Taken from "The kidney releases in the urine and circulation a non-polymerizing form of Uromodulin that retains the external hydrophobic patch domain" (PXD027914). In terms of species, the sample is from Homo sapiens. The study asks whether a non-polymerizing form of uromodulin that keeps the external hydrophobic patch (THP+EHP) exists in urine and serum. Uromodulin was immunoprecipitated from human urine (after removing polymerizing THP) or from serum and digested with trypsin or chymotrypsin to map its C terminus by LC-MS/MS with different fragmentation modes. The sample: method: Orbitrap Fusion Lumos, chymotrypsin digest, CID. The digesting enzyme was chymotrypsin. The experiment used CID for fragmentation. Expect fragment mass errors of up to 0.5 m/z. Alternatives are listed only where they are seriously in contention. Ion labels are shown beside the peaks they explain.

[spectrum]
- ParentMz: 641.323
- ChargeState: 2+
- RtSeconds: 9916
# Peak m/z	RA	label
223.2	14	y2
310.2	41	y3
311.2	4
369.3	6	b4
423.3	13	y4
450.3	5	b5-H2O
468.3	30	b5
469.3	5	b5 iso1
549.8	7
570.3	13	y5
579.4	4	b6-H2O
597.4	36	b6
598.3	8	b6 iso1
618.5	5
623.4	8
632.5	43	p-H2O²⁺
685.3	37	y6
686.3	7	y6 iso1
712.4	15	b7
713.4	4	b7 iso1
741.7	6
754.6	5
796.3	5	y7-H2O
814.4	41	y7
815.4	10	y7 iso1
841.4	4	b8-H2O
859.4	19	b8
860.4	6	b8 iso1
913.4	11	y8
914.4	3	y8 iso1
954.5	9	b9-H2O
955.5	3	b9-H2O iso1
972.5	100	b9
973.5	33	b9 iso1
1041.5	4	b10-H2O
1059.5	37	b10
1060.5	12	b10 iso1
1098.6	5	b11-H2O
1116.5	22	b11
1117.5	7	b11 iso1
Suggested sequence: TGPLVEDFLSGF (prob. 0.99)
Modified residues: none
Molecular formula: C60H88N12O19
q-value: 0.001
Protein match: Ubiquitin-like modifier-activating enzyme 1 (UBA1, P22314)
Location: 148-159
Protein's organism: Homo sapiens
Observed mass: 1280.631 Da